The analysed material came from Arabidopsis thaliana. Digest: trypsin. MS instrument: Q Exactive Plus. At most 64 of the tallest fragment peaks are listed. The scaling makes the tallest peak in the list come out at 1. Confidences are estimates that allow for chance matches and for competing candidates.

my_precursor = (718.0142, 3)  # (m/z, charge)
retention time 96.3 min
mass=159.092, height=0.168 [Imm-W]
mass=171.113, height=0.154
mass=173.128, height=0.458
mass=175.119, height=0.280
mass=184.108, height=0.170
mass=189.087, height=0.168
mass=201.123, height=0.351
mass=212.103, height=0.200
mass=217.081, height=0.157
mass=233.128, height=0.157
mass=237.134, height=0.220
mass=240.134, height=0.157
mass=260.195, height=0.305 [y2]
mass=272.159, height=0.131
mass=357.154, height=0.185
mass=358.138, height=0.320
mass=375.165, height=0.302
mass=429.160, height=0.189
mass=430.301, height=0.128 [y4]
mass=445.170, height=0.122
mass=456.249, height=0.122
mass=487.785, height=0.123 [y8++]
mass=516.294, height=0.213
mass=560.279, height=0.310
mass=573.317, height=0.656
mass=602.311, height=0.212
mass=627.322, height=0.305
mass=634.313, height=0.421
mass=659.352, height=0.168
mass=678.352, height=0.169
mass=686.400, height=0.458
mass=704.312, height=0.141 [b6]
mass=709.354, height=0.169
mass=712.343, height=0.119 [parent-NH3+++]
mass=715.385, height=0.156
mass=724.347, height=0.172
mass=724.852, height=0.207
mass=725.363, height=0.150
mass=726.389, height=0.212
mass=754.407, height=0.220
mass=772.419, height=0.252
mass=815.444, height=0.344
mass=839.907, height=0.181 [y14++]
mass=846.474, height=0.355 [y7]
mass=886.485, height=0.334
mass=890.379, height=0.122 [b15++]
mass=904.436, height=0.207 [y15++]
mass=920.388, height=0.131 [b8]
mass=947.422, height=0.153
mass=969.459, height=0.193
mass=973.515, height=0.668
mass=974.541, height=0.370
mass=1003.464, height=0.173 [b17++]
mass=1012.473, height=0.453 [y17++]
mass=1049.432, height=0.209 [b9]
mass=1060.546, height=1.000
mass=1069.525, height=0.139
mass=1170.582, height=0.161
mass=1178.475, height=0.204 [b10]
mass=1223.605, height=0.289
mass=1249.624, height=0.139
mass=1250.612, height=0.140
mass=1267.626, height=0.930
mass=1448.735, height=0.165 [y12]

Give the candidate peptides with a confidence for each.
KSEETESEEEKETWGLLK (confidence 99%)

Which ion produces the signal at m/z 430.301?
m/z 430.301 corresponds to y4, i.e. the last 4 residues (GLLK), charge 1+.